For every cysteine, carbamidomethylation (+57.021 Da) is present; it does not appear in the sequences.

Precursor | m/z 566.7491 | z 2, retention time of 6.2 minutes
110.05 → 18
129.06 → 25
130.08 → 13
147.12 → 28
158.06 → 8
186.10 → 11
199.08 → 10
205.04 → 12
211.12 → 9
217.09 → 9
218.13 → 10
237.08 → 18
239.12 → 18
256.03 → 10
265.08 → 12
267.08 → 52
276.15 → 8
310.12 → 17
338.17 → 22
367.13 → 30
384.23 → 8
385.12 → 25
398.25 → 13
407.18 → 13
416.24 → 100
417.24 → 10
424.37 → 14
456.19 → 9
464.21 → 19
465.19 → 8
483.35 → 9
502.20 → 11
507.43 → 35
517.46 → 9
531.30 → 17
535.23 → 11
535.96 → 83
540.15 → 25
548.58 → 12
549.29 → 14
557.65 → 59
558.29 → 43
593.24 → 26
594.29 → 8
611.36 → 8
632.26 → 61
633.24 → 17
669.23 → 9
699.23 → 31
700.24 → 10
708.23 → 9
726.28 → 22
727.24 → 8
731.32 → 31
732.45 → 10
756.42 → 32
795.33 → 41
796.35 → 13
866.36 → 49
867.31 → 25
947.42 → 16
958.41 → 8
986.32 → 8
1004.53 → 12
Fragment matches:
mz,ion
147.12,y1
464.21,y4
593.24,y5
795.33,y7
398.25,y7++
866.36,y8
502.20,y9++
267.08,b2
338.17,b3
540.15,b5
669.23,b6
726.28,b7
986.32,b9
129.06,y1-H2O
239.12,a2
958.41,a9
310.12,y2 or a3
407.18,y3 or b4-H2O
708.23,y6 or b7-H2O
557.65,precursor-H2O++
110.05,immonium H
465.19,y4 isotope
594.29,y5 isotope
727.24,b7 isotope
796.35,y7 isotope
867.31,y8 isotope
Best candidate: [+27.9949]-THASDEGPYK
Match probability: 0.75
Also possible: T[+27.9949]HASDEGPYK (prob. 0.10); none of these (prob. 0.15)
Too few site-determining ions to place the modification firmly.
Species: Homo sapiens

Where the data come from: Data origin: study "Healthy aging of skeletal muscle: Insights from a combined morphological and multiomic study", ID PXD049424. The sample derives from Homo sapiens. Experimental condition: material: skeletal muscle biopsy; clinical group: healthy (no neuromuscular disorder); extract: whole tissue protein lysate, tryptic digest. The proteins had been digested by trypsin. Instrument: Orbitrap Fusion Lumos, HCD. MS2 resolution: low (0.5 m/z tolerance).